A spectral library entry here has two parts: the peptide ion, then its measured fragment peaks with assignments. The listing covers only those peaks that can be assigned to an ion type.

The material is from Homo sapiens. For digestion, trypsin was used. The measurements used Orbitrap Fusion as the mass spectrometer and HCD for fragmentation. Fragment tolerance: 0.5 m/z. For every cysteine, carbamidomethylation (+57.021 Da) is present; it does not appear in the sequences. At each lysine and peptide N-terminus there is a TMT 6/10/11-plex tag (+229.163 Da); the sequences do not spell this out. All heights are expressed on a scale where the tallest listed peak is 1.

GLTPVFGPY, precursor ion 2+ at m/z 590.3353
120.17|0.23 (immonium F)
136.11|0.04 (immonium Y)
182.11|0.03 (y1)
279.15|1.00 (y2)
287.20|0.05 (b1)
319.21|0.02 (y3-NH3)
336.22|0.21 (y3)
372.31|0.09 (a2)
400.31|0.21 (b2)
401.39|0.02 (b2 isotope)
473.32|0.11 (a3)
483.41|0.13 (b3-H2O)
501.40|0.67 (b3)
502.27|0.06 (b3 isotope)
570.45|0.03 (a4)
580.46|0.05 (b4-H2O)
598.44|0.04 (b4)
669.54|0.38 (a5)
697.50|0.65 (b5)
698.50|0.05 (b5 isotope)
816.55|0.22 (a6)
844.63|0.28 (b6)
845.57|0.03 (b6 isotope)
873.60|0.03 (a7)
901.60|0.26 (b7)
902.61|0.02 (b7 isotope)
Confidence: secure, 99%

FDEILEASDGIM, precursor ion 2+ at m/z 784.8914
377.30|0.14 (b1)
621.29|0.56 (b3)
706.44|0.16 (a4)
734.42|1.00 (b4)
735.46|0.22 (b4 isotope)
847.56|0.85 (b5)
848.65|0.19 (b5 isotope)
976.58|0.76 (b6)
1047.75|0.36 (b7)
1249.65|0.17 (b9)
1306.73|0.26 (b10)
1307.83|0.18 (b10 isotope)
Confidence: secure, 99%

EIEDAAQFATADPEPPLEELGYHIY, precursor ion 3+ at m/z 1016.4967
359.31|0.23 (b1)
429.98|0.26 (b6²⁺)
432.23|0.15 (y3)
472.30|0.13 (b2)
601.42|0.14 (b3)
652.40|0.12 (y5)
666.09|0.37 (y11²⁺)
716.47|0.62 (b4)
737.46|0.12 (b12-H2O²⁺)
787.48|0.95 (b5)
788.42|0.19 (b5 isotope)
858.49|0.71 (b6)
986.58|1.00 (b7)
987.56|0.44 (b7 isotope)
1133.63|0.22 (b8)
1134.55|0.18 (b8 isotope)
1204.73|0.15 (b9)
1205.69|0.13 (b9 isotope)
1330.68|0.40 (y11)
1331.82|0.27 (y11 isotope)
1491.75|0.16 (b12)
1492.82|0.18 (b12 isotope)
1556.88|0.20 (y13)
1557.89|0.23 (y13 isotope)
Confidence: secure, 99%

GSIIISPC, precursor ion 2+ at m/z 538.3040
179.05|0.36 (y1)
276.13|1.00 (y2)
287.24|0.03 (b1)
346.26|0.03 (a2)
363.19|0.11 (y3)
374.25|0.11 (b2)
459.35|0.15 (a3)
469.31|0.02 (b3-H2O)
487.37|0.52 (b3)
488.31|0.04 (b3 isotope)
572.47|0.11 (a4)
600.47|0.86 (b4)
601.49|0.06 (b4 isotope)
685.52|0.07 (a5)
713.54|0.43 (b5)
714.63|0.03 (b5 isotope)
772.59|0.07 (a6)
782.57|0.08 (b6-H2O)
800.57|0.26 (b6)
801.52|0.03 (b6 isotope)
Confidence: secure, 99%

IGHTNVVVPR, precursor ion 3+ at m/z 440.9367
175.11|0.35 (y1)
255.21|1.00 (y2-NH3)
269.15|0.32 (b3²⁺)
272.25|0.35 (y2)
315.27|0.14 (a1)
343.28|0.19 (b1)
367.86|0.35 (b5-H2O²⁺)
371.30|0.31 (y3)
372.28|0.08 (y3 isotope)
400.31|0.72 (b2)
401.25|0.11 (b2 isotope)
426.30|0.11 (b6²⁺)
453.37|0.11 (y4-NH3)
470.38|0.61 (y4)
471.37|0.11 (y4 isotope)
509.37|0.21 (a3)
537.39|0.33 (b3)
538.34|0.09 (b3 isotope)
569.48|0.37 (y5)
570.40|0.08 (y5 isotope)
683.44|0.24 (y6)
684.40|0.11 (y6 isotope)
784.53|0.11 (y7)
Confidence: secure, 99%